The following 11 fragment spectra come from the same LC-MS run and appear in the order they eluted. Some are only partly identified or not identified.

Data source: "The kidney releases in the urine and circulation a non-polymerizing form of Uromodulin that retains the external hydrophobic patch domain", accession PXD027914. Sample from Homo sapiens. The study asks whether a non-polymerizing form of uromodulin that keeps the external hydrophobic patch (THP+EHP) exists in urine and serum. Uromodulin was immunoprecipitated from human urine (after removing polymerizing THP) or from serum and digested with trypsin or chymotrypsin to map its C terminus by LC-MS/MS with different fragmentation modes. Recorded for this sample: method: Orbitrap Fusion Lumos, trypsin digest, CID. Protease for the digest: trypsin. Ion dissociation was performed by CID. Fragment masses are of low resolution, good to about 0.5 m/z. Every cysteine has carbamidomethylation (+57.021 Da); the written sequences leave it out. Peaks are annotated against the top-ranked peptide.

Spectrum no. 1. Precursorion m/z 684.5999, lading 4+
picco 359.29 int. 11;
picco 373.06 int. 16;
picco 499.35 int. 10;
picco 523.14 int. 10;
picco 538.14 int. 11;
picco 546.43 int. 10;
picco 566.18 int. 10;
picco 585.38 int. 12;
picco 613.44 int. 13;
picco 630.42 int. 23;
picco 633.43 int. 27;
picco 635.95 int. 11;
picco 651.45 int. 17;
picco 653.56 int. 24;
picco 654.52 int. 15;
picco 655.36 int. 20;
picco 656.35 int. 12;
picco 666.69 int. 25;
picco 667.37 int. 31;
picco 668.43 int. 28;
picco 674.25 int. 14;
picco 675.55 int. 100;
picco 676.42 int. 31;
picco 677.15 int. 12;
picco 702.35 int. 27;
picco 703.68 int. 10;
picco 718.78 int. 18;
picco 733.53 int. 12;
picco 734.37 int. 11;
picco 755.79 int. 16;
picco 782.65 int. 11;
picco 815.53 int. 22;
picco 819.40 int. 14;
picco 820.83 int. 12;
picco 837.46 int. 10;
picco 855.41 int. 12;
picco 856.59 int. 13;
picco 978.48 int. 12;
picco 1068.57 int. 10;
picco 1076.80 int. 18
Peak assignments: 499.35: y4+, 613.44: y5+ +N, 653.56: y12++, 733.53: y13++ +C, 856.59: b16++, 667.37: y6-NH3+
Hits: {"AVGDKLPECEAVCGKPKNPANPVQR as its M+1 isotope": "55%", "AVGDKLPECEAVCGKPKN(deam)PANPVQR": "5%", "other": "40%"}

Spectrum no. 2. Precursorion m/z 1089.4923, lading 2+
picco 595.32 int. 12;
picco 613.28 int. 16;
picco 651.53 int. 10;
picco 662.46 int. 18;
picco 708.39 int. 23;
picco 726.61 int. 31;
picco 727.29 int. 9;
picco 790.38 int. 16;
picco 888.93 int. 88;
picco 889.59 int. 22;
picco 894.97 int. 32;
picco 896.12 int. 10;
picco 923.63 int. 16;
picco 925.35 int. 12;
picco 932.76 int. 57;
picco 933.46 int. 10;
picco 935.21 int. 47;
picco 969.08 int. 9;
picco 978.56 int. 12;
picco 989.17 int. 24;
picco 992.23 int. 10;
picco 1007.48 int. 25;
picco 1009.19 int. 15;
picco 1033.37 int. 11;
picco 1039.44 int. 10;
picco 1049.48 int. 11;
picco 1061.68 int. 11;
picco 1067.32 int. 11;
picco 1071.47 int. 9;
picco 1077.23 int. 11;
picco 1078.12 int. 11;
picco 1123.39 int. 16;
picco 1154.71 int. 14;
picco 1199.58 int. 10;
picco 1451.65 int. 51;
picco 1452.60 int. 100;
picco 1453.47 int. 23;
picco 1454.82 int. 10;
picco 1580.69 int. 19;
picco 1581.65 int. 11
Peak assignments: 662.46: y6+, 790.38: y7+ +Q, 978.56: y9+ +GM, 1451.65: y13+, 1580.69: y14+ +E, 888.93: y16++ +PV, 932.76: y17++ +S, 989.17: y18++ +L, 1199.58: b11+, 923.63: y17-H2O++, 708.39: b7-H2O+, 726.61: b7+ or y13++, 1581.65: y14+ isotope
Hits: {"TVLSPVEPSCEGMQCAAGQR as its M+1 isotope": "90%"}
Mods: only the fixed ones; Calculated monoisotopic mass: 2175.9711 Da; Cleavages seen: 8 of 19; Organism: Homo sapiens

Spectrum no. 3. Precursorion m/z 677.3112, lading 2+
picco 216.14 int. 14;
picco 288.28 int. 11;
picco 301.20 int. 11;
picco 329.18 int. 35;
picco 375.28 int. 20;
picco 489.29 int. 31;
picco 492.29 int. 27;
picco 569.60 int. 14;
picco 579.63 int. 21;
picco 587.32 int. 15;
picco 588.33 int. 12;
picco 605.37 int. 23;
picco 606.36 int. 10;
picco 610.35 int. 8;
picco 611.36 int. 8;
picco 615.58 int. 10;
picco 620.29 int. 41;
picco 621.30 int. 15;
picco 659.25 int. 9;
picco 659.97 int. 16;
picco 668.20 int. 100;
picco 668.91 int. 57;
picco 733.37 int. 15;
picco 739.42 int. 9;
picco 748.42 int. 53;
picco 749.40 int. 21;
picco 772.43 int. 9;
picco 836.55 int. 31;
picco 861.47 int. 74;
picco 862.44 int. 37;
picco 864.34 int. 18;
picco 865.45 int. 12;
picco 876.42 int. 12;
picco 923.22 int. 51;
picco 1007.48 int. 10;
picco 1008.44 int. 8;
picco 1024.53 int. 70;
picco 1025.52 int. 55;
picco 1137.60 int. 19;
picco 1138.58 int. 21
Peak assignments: 610.35: y5+, 739.42: y6+ +E, 876.42: y7+ +H, 1007.48: y8+ +M, 329.18: b3-H2O+, 668.20: precursor-H2O++
Hits: {"CSVMHEALHNR": "60%", "other": "40%"}

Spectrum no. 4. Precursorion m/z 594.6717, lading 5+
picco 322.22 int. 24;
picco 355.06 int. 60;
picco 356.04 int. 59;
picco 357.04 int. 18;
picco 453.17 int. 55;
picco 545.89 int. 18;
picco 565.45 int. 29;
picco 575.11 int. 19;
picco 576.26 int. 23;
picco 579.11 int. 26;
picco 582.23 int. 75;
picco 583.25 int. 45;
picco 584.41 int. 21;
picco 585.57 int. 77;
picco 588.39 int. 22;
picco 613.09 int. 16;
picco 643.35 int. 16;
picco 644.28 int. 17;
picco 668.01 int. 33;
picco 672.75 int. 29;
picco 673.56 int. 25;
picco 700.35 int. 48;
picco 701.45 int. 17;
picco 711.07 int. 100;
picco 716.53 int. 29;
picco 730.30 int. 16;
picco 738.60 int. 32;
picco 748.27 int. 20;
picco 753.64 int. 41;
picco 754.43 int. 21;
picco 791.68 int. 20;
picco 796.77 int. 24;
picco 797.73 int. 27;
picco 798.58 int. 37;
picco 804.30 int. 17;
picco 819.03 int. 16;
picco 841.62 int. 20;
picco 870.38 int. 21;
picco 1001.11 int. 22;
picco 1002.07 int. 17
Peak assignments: 322.22: y2+ +FR, 453.17: y3+ +M, 582.23: y4+ +E, 672.75: b11++, 738.60: b12++ +M, 1001.11: b17++, 753.64: b19+++ +EQ, 576.26: b5-NH3+, 668.01: b17+++ or y16-H2O+++, 711.07: y5+ or b18+++
Hits: {"GQ(deam)LHRENITYMMMSHVAEQEEMFR as its M+1 isotope": "70%", "other": "30%"}

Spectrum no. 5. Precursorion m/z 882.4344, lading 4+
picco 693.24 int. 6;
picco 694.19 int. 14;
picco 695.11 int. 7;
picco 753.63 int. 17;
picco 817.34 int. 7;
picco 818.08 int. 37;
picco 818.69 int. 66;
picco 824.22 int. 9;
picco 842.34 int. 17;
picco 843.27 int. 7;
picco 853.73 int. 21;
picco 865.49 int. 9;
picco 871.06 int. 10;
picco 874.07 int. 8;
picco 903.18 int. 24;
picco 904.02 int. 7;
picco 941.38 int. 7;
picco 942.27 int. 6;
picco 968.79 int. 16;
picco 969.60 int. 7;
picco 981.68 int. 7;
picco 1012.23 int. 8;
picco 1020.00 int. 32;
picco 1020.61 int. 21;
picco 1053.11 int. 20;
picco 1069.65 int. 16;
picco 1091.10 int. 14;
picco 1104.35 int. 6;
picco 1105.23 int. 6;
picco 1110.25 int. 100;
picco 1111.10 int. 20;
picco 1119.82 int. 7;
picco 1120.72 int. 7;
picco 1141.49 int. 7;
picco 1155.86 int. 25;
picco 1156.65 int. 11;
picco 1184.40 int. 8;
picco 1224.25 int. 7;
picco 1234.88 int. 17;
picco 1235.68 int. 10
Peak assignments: -
Hits: no reliable match

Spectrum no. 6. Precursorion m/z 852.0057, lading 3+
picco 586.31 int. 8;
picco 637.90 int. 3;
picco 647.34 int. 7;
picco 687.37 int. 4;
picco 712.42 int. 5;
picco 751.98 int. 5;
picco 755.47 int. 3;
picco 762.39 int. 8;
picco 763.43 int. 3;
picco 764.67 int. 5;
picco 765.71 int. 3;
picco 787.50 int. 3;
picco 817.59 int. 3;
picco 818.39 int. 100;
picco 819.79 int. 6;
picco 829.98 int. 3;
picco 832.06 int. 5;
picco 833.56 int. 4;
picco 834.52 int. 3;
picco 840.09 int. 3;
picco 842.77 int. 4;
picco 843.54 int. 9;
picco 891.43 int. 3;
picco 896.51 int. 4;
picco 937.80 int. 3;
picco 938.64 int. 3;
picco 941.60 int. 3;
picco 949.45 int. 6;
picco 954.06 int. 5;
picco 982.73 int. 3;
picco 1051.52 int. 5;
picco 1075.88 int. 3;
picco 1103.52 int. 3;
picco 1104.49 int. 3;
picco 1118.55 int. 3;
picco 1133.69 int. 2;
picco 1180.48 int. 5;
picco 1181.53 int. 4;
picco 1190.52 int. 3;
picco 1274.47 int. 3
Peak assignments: 647.34: y5+, 762.39: y6+ +D, 891.43: y7+ +E, 1051.52: y8+ +C, 1180.48: y9+ +E, 1274.47: b10+, 637.90: b10++, 687.37: b11++ +V, 751.98: b12++ +E, 896.51: b14++ +CE, 1075.88: b17++ +DPF, 763.43: y6+ isotope, 1181.53: y9+ isotope
Hits: {"NTCN(deam)HDEDTWVECEDPFDLR as its M+1 isotope": "45%", "N(deam)TCNHDEDTWVECEDPFDLR as its M+1 isotope": "40%", "other": "15%"}
Organism: Homo sapiens

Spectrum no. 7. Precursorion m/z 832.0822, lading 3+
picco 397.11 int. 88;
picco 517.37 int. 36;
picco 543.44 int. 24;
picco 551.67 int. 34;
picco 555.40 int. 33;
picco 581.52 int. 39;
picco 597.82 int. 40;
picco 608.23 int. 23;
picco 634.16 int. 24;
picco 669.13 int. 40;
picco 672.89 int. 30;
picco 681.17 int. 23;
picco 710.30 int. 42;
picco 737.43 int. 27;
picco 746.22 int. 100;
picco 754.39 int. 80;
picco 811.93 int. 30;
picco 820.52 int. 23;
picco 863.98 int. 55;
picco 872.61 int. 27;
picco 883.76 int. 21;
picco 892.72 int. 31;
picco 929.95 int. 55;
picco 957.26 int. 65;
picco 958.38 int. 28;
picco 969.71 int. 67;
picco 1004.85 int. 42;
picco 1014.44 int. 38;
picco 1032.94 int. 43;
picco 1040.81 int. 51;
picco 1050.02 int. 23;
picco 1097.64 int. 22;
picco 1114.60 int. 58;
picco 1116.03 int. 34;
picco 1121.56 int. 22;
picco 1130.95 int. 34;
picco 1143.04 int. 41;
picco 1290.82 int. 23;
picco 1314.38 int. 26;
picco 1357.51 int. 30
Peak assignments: 397.11: y3+ +YSK, 581.52: y5+ +LA, 872.61: y7+ +YQ, 1114.60: y9+ +QN, 1032.94: y17++, 634.16: b11++, 811.93: b14++ +LQN, 957.26: b16++ +YQ, 1014.44: b17++ +L, 1130.95: b19++ +AY, 1097.64: y9-NH3+
Hits: {"N(deam)TGREEFLTAFLQNYQLAYSK": "70%", "other": "30%"}

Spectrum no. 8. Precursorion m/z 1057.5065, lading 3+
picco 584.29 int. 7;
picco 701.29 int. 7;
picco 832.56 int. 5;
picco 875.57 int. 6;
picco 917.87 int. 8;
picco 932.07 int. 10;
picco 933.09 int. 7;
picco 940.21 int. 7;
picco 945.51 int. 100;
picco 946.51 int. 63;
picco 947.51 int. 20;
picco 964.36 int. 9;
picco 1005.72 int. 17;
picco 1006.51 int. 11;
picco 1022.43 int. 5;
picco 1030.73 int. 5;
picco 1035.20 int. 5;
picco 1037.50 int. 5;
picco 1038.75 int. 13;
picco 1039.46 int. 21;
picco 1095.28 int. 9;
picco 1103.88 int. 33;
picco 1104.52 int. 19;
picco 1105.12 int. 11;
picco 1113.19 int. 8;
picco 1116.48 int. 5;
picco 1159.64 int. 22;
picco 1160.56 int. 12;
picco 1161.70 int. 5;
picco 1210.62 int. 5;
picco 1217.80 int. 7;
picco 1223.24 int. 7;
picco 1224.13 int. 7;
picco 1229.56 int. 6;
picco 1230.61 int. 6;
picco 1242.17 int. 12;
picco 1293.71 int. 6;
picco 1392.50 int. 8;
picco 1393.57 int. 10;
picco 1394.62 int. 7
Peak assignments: 945.51: y9+, 1159.64: y11+ +TL, 1393.57: b13+, 1103.88: b21-H2O++ or y21-H2O++, 946.51: y9+ isotope, 1160.56: y11+ isotope, 1394.62: b13+ isotope
Hits: {"N(deam)FPPSQDASGDLYTTSSQLTLPATQCLAGK as its M+1 isotope": "35%", "NFPPSQDASGDLYTTSSQ(deam)LTLPATQCLAGK as its M+1 isotope": "25%", "other": "40%"}

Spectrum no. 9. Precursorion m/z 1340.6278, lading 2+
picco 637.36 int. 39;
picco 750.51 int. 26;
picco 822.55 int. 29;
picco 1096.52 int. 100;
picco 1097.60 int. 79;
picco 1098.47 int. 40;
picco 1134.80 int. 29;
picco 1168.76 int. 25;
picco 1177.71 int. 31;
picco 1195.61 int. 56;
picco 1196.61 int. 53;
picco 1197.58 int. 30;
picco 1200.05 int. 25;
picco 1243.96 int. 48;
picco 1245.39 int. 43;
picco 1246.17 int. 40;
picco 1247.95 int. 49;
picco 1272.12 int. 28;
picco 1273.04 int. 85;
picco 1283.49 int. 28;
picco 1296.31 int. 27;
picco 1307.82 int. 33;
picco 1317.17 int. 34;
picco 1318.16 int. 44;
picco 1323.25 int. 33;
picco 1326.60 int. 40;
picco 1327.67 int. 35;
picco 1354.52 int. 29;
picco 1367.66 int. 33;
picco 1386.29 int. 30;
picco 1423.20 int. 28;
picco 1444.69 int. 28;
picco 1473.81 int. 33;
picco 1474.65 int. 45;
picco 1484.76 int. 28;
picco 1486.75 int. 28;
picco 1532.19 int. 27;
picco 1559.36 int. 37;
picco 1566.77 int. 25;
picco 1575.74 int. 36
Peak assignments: 637.36: y5+, 750.51: y6+ +L, 1097.60: y9+ +FQ(deam)A, 1327.67: y11+ +MV, 1474.65: y12+ +F, 1575.74: y13+ +T, 1177.71: y22++, 1484.76: b14+, 1168.76: y22-H2O++, 1566.77: b15-NH3+, 1098.47: y9+ isotope
Hits: {"YYGGGYGSTQATFMVFQ(deam)ALAQYQK": "65%", "other": "35%"}

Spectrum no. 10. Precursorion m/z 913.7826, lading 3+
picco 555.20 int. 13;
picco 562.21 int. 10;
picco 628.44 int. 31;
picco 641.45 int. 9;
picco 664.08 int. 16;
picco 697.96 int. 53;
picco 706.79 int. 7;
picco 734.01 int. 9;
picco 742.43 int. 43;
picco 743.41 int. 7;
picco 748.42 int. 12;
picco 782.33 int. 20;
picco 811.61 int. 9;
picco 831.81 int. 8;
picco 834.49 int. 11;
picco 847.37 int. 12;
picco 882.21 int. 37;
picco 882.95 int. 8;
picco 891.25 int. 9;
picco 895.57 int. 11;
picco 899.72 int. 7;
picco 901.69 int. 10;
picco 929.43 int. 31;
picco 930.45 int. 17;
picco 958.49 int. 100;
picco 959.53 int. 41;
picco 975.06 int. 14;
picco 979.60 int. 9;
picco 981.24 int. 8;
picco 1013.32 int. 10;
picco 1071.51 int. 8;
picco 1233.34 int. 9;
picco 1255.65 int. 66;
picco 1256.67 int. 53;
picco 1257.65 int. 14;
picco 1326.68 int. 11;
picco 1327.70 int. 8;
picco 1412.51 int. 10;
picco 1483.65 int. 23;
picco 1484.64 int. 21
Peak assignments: 562.21: y5+, 748.42: y6+ +W, 958.49: y8+ +PI, 1071.51: y9+ +I, 1255.65: y11+ +PS, 628.44: y11++, 1326.68: y12+ +A, 664.08: y12++, 555.20: b5+, 782.33: b7+ +QV, 929.43: b8+ +F, 1412.51: b13+, 706.79: b13++, 1483.65: b14+ +A, 742.43: b14++, 834.49: b16++ +PS, 891.25: b17++ +I, 641.45: b12-H2O++, 697.96: b13-H2O++, 882.21: b17-H2O++, 930.45: b8+ isotope, 959.53: y8+ isotope, 1256.67: y11+ isotope, 1327.70: y12+ isotope, 1484.64: b14+ isotope
Hits: {"NPNNDQVFPN(deam)GTLAPSIPIWGGSWR as its M+1 isotope": "90%"}
Mods: deamidation on N10; Calculated monoisotopic mass: 2737.3249 Da; Cleavages seen: 9 of 24; Organism: Homo sapiens

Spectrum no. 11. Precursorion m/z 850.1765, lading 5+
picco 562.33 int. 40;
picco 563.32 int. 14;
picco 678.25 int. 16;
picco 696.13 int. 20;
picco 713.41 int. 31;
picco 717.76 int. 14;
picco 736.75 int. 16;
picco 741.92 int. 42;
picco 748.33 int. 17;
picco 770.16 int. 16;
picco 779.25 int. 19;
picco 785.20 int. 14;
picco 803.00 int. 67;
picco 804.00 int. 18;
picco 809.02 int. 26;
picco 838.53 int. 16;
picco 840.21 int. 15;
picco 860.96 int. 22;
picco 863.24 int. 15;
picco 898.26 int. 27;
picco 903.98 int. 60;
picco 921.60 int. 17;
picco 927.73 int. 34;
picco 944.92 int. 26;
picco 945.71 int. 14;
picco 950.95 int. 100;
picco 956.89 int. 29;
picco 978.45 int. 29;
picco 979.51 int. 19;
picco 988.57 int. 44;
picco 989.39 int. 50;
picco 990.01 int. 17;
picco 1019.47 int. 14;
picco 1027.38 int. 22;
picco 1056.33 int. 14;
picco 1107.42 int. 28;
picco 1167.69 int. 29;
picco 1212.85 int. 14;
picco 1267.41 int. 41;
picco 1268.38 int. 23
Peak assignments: 562.33: y5+, 748.33: y6+ +W, 863.24: y7+ +D, 978.45: y8+ +D, 1107.42: y9+ +E, 1267.41: y10+ +C, 785.20: b22+++, 1212.85: b23++ +A, 809.02: b23+++, 860.96: b25+++ +VG, 903.98: b26+++ +E, 927.73: b27+++ +A, 563.32: y5+ isotope, 979.51: y8+ isotope, 1268.38: y10+ isotope
Hits: {"QN(deam)GEAVKTHTNISESHPN(deam)ATFSAVGEASICEDDWNSGER": "25%", "QN(deam)GEAVKTHTN(deam)ISESHPNATFSAVGEASICEDDWNSGER": "25%", "Q(deam)N(deam)GEAVKTHTNISESHPNATFSAVGEASICEDDWNSGER": "15%", "QNGEAVKTHTN(deam)ISESHPNATFSAVGEASICEDDWNSGER as its M+1 isotope": "5%", "other": "30%"}